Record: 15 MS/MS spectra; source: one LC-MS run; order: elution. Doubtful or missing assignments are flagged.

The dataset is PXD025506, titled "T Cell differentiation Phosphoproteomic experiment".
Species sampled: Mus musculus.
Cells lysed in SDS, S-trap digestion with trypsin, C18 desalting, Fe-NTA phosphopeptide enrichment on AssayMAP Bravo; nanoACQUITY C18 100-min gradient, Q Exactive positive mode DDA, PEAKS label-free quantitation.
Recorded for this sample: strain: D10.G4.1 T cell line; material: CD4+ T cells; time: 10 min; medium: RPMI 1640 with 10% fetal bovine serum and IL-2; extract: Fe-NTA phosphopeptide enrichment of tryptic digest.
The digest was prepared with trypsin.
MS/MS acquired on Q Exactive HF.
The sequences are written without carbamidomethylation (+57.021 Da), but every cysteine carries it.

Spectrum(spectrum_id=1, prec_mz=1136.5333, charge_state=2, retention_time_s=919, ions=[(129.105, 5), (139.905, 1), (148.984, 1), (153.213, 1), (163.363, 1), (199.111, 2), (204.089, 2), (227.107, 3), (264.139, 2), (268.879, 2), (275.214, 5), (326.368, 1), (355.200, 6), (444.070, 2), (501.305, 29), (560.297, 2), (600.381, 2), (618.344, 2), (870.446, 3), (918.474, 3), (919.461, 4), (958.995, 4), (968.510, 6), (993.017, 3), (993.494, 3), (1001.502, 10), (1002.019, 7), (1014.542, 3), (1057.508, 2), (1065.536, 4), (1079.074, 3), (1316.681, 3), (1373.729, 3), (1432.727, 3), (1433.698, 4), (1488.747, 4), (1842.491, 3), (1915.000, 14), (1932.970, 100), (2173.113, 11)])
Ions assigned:
m/z 129.11: y1-18
m/z 199.11: internal PE-28
m/z 227.11: internal PE
m/z 275.21: y2
m/z 355.20: internal PEK
m/z 501.31: y4
m/z 600.38: y5
m/z 918.47: y17(2+)
m/z 1001.50: y19-98(2+)
m/z 1014.54: y9
m/z 1316.68: y12
m/z 1373.73: y13
m/z 1488.75: y14
m/z 1915.00: y18-18
m/z 1932.97: y18
Best hit: ATS(+79.97)PPHLDGTSNPESTVPEKK (0.90)
Calculated monoisotopic mass: 2271.0420 Da
Mass error: +4.4 ppm
Organism: Mus musculus
Neutral mass: 2271.052 Da

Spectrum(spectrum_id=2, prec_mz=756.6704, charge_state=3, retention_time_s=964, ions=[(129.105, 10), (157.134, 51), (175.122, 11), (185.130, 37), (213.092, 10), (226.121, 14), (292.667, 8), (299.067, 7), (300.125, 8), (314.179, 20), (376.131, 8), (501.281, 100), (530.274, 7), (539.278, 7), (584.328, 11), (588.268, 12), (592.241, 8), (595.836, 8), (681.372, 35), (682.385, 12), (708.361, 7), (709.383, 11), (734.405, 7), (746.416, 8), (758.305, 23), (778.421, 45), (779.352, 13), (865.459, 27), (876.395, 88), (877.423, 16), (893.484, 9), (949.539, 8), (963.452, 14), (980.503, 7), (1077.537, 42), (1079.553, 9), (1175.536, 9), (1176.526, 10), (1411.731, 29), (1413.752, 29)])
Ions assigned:
m/z 157.13: a2
m/z 175.12: y1
m/z 185.13: b2
m/z 292.67: y5-98(2+)
m/z 314.18: b3
m/z 376.13: internal PPT(+79.97)
m/z 501.28: y4
m/z 539.28: y10-98(2+)
m/z 584.33: y5-98
m/z 588.27: y10(2+)
m/z 681.37: y6-98
m/z 778.42: y7-98
m/z 779.35: y6
m/z 865.46: y8-98
m/z 876.40: y7
m/z 963.45: y8
m/z 980.50: y9-98
m/z 1077.54: y10-98
m/z 1175.54: y10
Best hit: ALEAGGSTSAM(+15.99)TPDSPPT(+79.97)PTQR (0.90)
Calculated monoisotopic mass: 2266.9777 Da
Mass error: +5.1 ppm
Organism: Mus musculus
Neutral mass: 2266.989 Da

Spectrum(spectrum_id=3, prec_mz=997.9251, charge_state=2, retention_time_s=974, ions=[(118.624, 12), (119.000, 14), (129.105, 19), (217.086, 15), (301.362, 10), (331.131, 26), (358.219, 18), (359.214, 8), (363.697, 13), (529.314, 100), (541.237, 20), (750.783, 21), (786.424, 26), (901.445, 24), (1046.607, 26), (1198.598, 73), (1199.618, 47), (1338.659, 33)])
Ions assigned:
m/z 217.09: b2
m/z 331.13: b3
m/z 358.22: y3-17
m/z 529.31: y5
m/z 541.24: b5-18
m/z 786.42: y8
m/z 901.45: y9
m/z 1198.60: y12
m/z 1338.66: y14-98
Best hit: SENVEGT(+79.97)PAEDGAEPGSLR (0.90)
Calculated monoisotopic mass: 1993.8266 Da
Mass error: +4.5 ppm
Organism: Mus musculus
Neutral mass: 1993.836 Da

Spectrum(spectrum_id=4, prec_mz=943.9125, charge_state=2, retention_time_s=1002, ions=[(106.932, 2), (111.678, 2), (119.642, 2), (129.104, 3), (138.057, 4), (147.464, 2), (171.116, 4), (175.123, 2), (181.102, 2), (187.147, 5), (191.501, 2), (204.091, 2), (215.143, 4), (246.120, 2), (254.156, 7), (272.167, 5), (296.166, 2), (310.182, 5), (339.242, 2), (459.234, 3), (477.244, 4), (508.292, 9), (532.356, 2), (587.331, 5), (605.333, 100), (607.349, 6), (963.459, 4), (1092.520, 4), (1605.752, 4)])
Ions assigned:
m/z 129.10: y1-18
m/z 171.12: b2
m/z 310.18: y2
m/z 605.33: y5
m/z 963.46: y8
Best hit: VATLNS(+79.97)EEENDPPTYK (0.65); VAT(+79.97)LNSEEENDPPTYK (0.25)
The site of the modification is ambiguous.
Organism: Mus musculus
Neutral mass: 1885.810 Da

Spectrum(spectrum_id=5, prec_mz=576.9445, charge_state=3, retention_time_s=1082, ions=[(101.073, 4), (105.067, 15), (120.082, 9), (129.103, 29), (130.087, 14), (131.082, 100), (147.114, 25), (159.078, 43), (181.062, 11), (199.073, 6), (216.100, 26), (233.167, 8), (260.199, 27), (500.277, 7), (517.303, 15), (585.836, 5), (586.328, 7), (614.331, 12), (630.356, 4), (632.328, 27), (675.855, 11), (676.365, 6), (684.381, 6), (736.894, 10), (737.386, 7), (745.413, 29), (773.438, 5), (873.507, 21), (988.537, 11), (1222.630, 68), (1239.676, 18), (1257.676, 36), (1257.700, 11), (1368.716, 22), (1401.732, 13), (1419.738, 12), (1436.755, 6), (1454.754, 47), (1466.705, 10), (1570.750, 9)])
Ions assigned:
m/z 101.07: Imm-Q
m/z 129.10: y1-18
m/z 130.09: y1-17
m/z 131.08: a2
m/z 147.11: y1
m/z 159.08: b2
m/z 216.10: internal SQ
m/z 260.20: y2
m/z 500.28: y4-17
m/z 517.30: y4
m/z 632.33: y5
m/z 736.89: y13-98(2+)
m/z 745.41: y6
m/z 873.51: y7
m/z 988.54: y8
m/z 1257.68: y11-98
m/z 1570.75: y13
Best hit: SASQSS(+79.97)LDKLDQELK (0.80); SASQS(+79.97)SLDKLDQELK (0.10); SAS(+79.97)QSSLDKLDQELK (0.05)
The site of the modification is ambiguous.
Organism: Mus musculus
Neutral mass: 1727.812 Da

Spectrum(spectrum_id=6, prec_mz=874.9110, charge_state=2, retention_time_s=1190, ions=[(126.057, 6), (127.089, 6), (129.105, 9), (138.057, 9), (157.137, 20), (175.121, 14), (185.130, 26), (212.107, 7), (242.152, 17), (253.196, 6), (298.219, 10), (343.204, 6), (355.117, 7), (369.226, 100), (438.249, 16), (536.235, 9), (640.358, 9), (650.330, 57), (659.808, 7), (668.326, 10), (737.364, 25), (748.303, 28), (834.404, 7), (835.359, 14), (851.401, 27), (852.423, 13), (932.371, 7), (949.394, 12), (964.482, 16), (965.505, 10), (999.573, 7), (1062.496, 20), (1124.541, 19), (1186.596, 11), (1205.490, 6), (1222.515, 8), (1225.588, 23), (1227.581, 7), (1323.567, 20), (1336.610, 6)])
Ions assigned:
m/z 157.14: a2
m/z 175.12: y1
m/z 185.13: b2
m/z 242.15: internal IQ
m/z 298.22: b3
m/z 369.23: y3
m/z 438.25: y4-98
m/z 536.24: y4
m/z 650.33: y6-98
m/z 737.36: y7-98
m/z 748.30: y6
m/z 851.40: y8-98
m/z 932.37: y8-17
m/z 949.39: y8
m/z 964.48: y9-98
m/z 1124.54: y10-98
m/z 1205.49: y10-17
m/z 1222.52: y10
m/z 1225.59: y11-98
m/z 1323.57: y11
Best hit: ALIQTCLNSPDS(+79.97)PPR (0.99)
Calculated monoisotopic mass: 1747.7964 Da
Mass error: +6.3 ppm
Organism: Mus musculus
Neutral mass: 1747.807 Da

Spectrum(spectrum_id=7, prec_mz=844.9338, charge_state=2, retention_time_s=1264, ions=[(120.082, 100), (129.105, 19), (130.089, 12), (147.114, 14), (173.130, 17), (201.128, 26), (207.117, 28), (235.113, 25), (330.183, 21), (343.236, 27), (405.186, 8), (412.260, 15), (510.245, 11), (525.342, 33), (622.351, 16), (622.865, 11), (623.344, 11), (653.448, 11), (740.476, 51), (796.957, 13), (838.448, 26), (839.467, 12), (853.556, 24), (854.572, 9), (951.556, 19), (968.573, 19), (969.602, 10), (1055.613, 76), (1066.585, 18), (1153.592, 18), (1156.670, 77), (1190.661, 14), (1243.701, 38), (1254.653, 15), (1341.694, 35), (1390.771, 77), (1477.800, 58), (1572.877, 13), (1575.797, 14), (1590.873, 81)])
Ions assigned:
m/z 120.08: Imm-F
m/z 129.11: y1-18
m/z 130.09: y1-17
m/z 147.11: y1
m/z 173.13: a2
m/z 330.18: b3-18
m/z 343.24: y3
m/z 412.26: y4-98
m/z 525.34: y5-98
m/z 622.35: y12-98(2+)
m/z 740.48: y7-98
m/z 838.45: y7
m/z 853.56: y8-98
m/z 1055.61: y10-98
m/z 1153.59: y10
m/z 1156.67: y11-98
m/z 1243.70: y12-98
m/z 1254.65: y11
m/z 1390.77: y13-98
m/z 1477.80: y14-98
Best hit: ISFSTSDISKLS(+79.97)PVK (0.99)
Calculated monoisotopic mass: 1687.8434 Da
Mass error: +5.7 ppm
Organism: Mus musculus
Neutral mass: 1687.853 Da

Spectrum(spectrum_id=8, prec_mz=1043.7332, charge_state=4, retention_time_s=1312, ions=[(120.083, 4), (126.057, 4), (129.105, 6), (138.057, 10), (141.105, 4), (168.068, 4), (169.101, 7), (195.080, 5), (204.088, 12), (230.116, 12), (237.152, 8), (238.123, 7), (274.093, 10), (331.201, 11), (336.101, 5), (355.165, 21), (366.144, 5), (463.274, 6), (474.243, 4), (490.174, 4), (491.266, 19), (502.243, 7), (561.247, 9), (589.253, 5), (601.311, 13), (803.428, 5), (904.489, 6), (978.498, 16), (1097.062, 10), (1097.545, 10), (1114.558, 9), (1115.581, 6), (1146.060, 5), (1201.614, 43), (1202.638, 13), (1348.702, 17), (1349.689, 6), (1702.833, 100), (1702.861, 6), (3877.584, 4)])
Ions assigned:
m/z 120.08: Imm-F
m/z 129.11: y1-18
m/z 230.12: b2
m/z 331.20: y3
m/z 336.10: internal PAS(+79.97)
m/z 355.17: internal PAAD
m/z 490.17: internal PAS(+79.97)PG
m/z 601.31: y11(2+)
m/z 803.43: y7
m/z 904.49: y8
m/z 978.50: y19(2+)
m/z 1097.06: y22-98(2+)
m/z 1201.61: y11
m/z 1702.83: y16
Best hit: TQGSSM(+15.99)SVDLESDVKDSVPAS(+79.97)PGVPAADFPAETEQSKPSK (0.55)
Neutral mass: 4170.904 Da

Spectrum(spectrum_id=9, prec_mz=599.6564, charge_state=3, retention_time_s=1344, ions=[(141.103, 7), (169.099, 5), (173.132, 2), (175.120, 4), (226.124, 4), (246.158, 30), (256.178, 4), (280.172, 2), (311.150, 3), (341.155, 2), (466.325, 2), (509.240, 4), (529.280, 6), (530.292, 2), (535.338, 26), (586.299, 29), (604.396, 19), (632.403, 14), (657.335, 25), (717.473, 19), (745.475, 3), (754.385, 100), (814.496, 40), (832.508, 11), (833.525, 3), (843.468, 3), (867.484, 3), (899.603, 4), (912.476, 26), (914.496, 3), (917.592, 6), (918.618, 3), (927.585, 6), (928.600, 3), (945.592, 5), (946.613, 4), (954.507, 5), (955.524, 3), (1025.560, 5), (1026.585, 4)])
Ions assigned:
m/z 141.10: internal PA-28
m/z 169.10: internal PA
m/z 175.12: y1
m/z 246.16: y2
m/z 256.18: b2
m/z 509.24: internal PAGPAD
m/z 529.28: y5
m/z 535.34: b5-98
m/z 586.30: y6
m/z 657.34: y7
m/z 745.48: b7-98
m/z 754.39: y8
m/z 832.51: b8-98
m/z 912.48: b8-18
m/z 945.59: b9-98
m/z 954.51: y10
m/z 1025.56: b9-18
Best hit: RVPLS(+79.97)PLSLPAGPADAR (0.99)
Calculated monoisotopic mass: 1795.9346 Da
Mass error: +7.1 ppm
Organism: Mus musculus
Neutral mass: 1795.947 Da

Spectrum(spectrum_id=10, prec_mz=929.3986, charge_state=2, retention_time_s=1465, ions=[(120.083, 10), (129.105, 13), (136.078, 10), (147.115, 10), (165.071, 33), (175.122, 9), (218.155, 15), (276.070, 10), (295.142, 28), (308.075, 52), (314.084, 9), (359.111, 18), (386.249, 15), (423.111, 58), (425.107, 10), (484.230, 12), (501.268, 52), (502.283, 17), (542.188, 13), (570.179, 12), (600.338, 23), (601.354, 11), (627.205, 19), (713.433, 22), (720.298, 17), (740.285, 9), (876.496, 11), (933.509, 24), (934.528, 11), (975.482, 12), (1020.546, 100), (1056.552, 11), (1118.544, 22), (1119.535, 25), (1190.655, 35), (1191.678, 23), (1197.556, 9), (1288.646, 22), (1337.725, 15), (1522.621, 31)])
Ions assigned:
m/z 120.08: Imm-F
m/z 136.08: Imm-Y
m/z 147.12: y1
m/z 308.08: b2
m/z 501.27: y5-98
m/z 570.18: b4
m/z 600.34: y6-98
m/z 713.43: y7-98
m/z 740.29: b6
m/z 876.50: y8-98
m/z 933.51: y9-98
m/z 1020.55: y10-98
m/z 1190.66: y12-98
m/z 1337.73: y13-98
Best hit: M(+15.99)CDFGISGYLVDS(+79.97)VAK (0.99)
Calculated monoisotopic mass: 1856.7726 Da
Mass error: +5.4 ppm
Neutral mass: 1856.783 Da

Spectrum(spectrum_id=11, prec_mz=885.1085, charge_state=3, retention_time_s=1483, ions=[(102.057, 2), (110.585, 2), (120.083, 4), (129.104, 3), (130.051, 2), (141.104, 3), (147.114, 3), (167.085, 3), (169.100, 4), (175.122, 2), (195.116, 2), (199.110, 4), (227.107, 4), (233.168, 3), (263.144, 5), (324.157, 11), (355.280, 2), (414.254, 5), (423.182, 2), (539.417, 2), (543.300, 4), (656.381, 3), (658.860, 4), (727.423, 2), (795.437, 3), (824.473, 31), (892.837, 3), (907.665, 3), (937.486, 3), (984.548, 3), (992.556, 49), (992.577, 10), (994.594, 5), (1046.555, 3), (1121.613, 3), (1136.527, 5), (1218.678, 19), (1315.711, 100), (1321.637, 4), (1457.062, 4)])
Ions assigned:
m/z 102.06: Imm-E
m/z 120.08: Imm-F
m/z 141.10: internal PA-28
m/z 169.10: internal PA
m/z 175.12: y1
m/z 195.12: internal PP
m/z 199.11: internal TP
m/z 227.11: internal PE
m/z 233.17: a2
m/z 263.14: y5-18(2+)
m/z 414.25: y4
m/z 543.30: y5
m/z 656.38: y6
m/z 727.42: y7
m/z 824.47: y8
m/z 992.56: y10
m/z 1121.61: y11
m/z 1136.53: b11-18
m/z 1218.68: y12
m/z 1315.71: y13
Best hit: LFGTS(+79.97)PAAEVTPSPPEPAPALEAPAR (0.45); LFGTSPAAEVT(+79.97)PSPPEPAPALEAPAR (0.25); LFGTSPAAEVTPS(+79.97)PPEPAPALEAPAR (0.10); LFGT(+79.97)SPAAEVTPSPPEPAPALEAPAR (0.10)
The site of the modification is ambiguous.
Organism: Mus musculus
Neutral mass: 2652.304 Da

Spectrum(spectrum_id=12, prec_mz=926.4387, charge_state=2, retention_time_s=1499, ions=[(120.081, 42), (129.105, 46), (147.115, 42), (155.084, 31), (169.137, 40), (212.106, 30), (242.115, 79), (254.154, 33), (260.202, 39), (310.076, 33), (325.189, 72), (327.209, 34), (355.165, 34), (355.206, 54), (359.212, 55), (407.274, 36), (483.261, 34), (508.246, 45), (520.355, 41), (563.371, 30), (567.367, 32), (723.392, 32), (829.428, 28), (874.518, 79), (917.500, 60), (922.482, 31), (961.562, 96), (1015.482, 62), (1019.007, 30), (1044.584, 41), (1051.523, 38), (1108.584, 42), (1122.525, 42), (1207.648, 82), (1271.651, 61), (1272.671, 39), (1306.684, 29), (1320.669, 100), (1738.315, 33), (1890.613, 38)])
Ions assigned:
m/z 120.08: Imm-F
m/z 129.11: y1-18
m/z 147.12: y1
m/z 242.12: b3-98
m/z 260.20: y2
m/z 355.17: internal PEQ
m/z 355.21: b4-98
m/z 407.27: y3
m/z 483.26: b5-98
m/z 520.36: y4
m/z 874.52: y7
m/z 961.56: y8
m/z 1044.58: y9-64
m/z 1108.58: y9
m/z 1207.65: y10-64
m/z 1271.65: y10
Best hit: TGT(+79.97)LQYM(+15.99)SPEQLFLK (0.85); T(+79.97)GTLQYM(+15.99)SPEQLFLK (0.15)
The site of the modification is ambiguous.
Calculated monoisotopic mass: 1850.8526 Da
Mass error: +5.6 ppm
Organism: Mus musculus
Neutral mass: 1850.863 Da

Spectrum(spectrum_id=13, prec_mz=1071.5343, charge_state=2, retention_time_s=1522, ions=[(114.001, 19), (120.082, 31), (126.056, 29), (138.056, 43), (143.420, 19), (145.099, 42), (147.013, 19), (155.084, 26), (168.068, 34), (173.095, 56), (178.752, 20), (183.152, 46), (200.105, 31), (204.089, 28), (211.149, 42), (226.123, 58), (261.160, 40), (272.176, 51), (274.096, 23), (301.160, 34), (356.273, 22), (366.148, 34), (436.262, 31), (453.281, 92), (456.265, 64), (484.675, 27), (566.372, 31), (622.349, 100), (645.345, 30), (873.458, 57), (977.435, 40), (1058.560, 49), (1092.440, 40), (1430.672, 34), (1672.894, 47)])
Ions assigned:
m/z 145.10: a2
m/z 155.08: b2-18
m/z 173.10: b2
m/z 272.18: y2
m/z 456.27: y4
m/z 1092.44: y9
m/z 1672.89: y15-98
Best hit: ATAQPIIEILDEQPS(+79.97)PSPR (0.75); ATAQPIIEILDEQPSPS(+79.97)PR (0.15)
The site of the modification is ambiguous.
Organism: Mus musculus
Neutral mass: 2141.054 Da

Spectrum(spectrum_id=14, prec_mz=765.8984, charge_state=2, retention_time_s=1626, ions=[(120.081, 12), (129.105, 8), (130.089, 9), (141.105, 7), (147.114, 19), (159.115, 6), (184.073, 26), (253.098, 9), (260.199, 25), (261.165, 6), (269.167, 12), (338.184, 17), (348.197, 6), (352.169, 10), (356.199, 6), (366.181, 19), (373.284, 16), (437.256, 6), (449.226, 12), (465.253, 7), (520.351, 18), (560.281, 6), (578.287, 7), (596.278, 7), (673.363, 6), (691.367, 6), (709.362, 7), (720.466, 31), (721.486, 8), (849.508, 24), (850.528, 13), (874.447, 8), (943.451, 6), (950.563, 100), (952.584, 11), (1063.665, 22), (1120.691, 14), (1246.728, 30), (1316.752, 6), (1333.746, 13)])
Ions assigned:
m/z 120.08: Imm-F
m/z 129.11: y1-18
m/z 130.09: y1-17
m/z 147.11: y1
m/z 159.12: a2
m/z 260.20: y2
m/z 348.20: internal SLF
m/z 373.28: y3
m/z 520.35: y4
m/z 720.47: y6
m/z 849.51: y7
m/z 950.56: y8
m/z 1333.75: y13-98
Best hit: VSS(+79.97)GGLTESLFILK (0.80); VS(+79.97)SGGLTESLFILK (0.20)
The site of the modification is ambiguous.
Neutral mass: 1529.782 Da

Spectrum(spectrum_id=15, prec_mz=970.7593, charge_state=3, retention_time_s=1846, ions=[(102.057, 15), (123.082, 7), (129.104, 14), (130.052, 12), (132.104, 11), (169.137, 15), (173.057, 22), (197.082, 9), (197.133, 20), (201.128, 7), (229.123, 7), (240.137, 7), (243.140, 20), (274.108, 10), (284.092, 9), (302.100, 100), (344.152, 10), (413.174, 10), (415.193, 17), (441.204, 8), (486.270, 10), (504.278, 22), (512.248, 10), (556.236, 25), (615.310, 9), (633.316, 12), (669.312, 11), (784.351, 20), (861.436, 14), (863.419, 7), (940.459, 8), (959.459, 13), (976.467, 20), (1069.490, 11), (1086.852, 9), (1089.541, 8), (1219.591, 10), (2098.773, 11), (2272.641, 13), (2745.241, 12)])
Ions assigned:
m/z 102.06: Imm-E
m/z 132.10: y1
m/z 173.06: b2
m/z 243.14: y2-18
m/z 274.11: a3
m/z 284.09: b3-18
m/z 302.10: b3
m/z 344.15: internal VED
m/z 415.19: b4
m/z 441.20: internal PVED
m/z 486.27: y4-18
m/z 504.28: y4
m/z 512.25: b5
m/z 615.31: y5-18
m/z 633.32: y5
m/z 669.31: internal PVEDDI
m/z 861.44: y7
m/z 976.47: y8
m/z 1089.54: y9
Best hit: DGELPVEDDIDLS(+79.97)DVELDDLEKDEL (0.90)
Calculated monoisotopic mass: 2909.2478 Da
Mass error: +2.8 ppm
Organism: Mus musculus
Neutral mass: 2909.256 Da